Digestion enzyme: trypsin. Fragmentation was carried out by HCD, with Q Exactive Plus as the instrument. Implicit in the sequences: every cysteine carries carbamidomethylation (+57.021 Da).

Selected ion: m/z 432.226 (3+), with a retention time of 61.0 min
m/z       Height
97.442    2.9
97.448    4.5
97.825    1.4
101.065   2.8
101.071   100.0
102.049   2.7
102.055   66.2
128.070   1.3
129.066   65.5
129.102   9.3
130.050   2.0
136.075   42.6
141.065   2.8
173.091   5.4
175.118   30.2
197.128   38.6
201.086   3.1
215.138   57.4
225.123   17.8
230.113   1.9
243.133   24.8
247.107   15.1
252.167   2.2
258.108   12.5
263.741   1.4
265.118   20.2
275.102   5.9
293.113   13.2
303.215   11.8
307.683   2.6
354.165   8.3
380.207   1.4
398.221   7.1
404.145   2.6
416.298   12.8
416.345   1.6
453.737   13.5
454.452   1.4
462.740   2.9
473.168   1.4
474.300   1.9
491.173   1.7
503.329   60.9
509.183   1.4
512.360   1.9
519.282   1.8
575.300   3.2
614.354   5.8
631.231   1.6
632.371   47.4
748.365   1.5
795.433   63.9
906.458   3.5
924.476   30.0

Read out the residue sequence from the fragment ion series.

From precursor m/z 432.226 and charge 3+, the neutral mass comes to 1293.656 Da.

y series, reading in from the C-terminus, initial value water plus a proton (19.018):
y1 175.118: +156.100 = R
y2 303.215: +128.097 = K
y3 416.298: +113.083 = L/I
y4 503.329: +87.031 = S
y5 632.371: +129.042 = E
y6 795.433: +163.062 = Y
y7 924.476: +129.043 = E
From: last y ion; to: whole peptide (MH+); difference: 370.19 = a stretch of undetermined residues

b ions: N-terminus first, starting mass one proton (1.007):
b? 129.066: +128.059 = a gap consistent with Q, or A + G
b? 258.108: +129.042 = E

Across the two ladders, b 258.108 to the complement of y 924.476: 113.09 = L/I

Result: {128.059}ELEYESLKR, incomplete where a mass is shown. Read L as L or I.

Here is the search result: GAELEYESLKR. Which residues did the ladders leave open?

Gap 128.059 -> GA (128.059)
Calculated mass 1293.656 Da; observed 1293.656 Da.

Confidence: 0.99
Identified fragments:
175.118: y1
303.215: y2
416.298: y3
503.329: y4
252.167: y4²⁺
632.371: y5
795.433: y6
398.221: y6²⁺
924.476: y7
462.740: y7²⁺
519.282: y8²⁺
129.066: b2
258.108: b3
614.354: y5-H2O
307.683: y5-H2O²⁺
906.458: y7-H2O
453.737: y7-H2O²⁺
101.071: a2
230.113: a3
173.091: internal-AE-CO
201.086: internal-AE
215.138: internal-EL-CO
225.123: internal-EL-H2O
243.133: internal-EL
265.118: internal-EY-CO
275.102: internal-EY-H2O
293.113: internal-EY
509.183: internal-EYES
102.055: immonium E
136.075: immonium Y